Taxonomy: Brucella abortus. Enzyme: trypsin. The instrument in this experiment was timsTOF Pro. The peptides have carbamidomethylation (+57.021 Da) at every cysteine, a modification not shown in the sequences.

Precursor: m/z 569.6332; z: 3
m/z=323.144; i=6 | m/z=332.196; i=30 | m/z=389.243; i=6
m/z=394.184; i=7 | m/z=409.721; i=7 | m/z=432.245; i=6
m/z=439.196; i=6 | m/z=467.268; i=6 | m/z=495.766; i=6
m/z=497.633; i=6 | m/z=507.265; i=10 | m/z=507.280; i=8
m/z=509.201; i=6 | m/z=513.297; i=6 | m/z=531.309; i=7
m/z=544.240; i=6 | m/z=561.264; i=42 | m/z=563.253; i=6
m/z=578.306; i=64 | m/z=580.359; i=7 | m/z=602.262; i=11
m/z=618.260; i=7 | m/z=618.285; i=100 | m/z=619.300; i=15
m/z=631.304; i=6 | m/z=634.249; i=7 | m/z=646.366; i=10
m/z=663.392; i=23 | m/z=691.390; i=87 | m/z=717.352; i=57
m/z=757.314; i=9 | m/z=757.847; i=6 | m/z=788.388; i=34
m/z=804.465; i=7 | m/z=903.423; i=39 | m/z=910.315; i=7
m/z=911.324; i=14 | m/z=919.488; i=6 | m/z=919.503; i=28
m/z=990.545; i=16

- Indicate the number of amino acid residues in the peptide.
  17 amino acid residues.

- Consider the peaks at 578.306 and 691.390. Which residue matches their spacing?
  Gap: 113.084 | Match: leucine or isoleucine (L/I) | Residue mass: 113.084

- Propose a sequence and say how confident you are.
  GQHALALLDAVGNDNAK
P(correct): 0.99

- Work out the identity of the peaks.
  323.144 = b3+, 332.196 = y3+, 394.184 = b4+, 495.766 = b10++, 507.265 = b5+, 544.240 = y5-NH3+, 561.264 = y5+, 578.306 = b6+, 618.285 = y6+, 663.392 = a7+, 691.390 = b7+, 717.352 = y7+, 788.388 = y8+, 804.465 = b8+, 903.423 = y9+, 919.503 = b9+, 990.545 = b10+

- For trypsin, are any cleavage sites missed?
  Missed cleavages: none.

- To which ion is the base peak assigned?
  Peak m/z 618.285 -> y6+: the last 6 residues (GNDNAK), charge 1+.

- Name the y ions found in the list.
  y3, y5, y6, y7, y8 and y9.